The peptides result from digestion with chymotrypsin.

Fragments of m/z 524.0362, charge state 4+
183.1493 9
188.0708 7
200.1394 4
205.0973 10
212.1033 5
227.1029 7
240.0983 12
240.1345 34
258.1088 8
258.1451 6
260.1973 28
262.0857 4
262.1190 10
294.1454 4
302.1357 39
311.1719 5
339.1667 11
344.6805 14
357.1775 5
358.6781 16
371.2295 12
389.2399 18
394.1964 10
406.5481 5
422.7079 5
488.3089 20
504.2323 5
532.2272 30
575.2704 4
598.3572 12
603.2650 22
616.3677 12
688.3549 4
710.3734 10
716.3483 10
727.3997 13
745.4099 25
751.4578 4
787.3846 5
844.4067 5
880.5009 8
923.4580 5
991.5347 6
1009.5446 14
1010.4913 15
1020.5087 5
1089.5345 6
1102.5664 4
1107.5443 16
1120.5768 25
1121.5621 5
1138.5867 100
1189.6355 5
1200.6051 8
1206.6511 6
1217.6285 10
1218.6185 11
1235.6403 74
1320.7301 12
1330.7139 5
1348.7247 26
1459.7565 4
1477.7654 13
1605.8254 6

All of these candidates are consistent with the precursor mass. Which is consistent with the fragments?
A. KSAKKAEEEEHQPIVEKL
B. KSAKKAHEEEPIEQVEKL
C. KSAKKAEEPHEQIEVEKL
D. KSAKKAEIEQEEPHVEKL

Which one? B, KSAKKAHEEEPIEQVEKL. Matches among the b and y ions: 4 for A, 13 for B, 5 for C and 4 for D.

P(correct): 99%
Ion assignments:
200.1394 → AK internal
227.1029 → EP internal
240.0983 → EQ-H2O internal
240.1345 → EK-H2O internal
258.1088 → EQ internal
258.1451 → EK internal
260.1973 → y2+
339.1667 → EQV-H2O internal
357.1775 → EQV internal
371.2295 → y3-H2O+
389.2399 → y3+
488.3089 → y4+
598.3572 → y5-H2O+
616.3677 → y5+
727.3997 → y6-H2O+
745.4099 → y6+
751.4578 → b7+
880.5009 → b8+
991.5347 → b9-H2O+
1009.5446 → b9+
1120.5768 → b10-H2O+
1121.5621 → b10-NH3+
1138.5867 → b10+
1217.6285 → b11-H2O+
1218.6185 → b11-NH3+
1235.6403 → b11+
1320.7301 → a12+
1330.7139 → b12-H2O+
1348.7247 → b12+
1459.7565 → b13-H2O+
1477.7654 → b13+
1605.8254 → b14+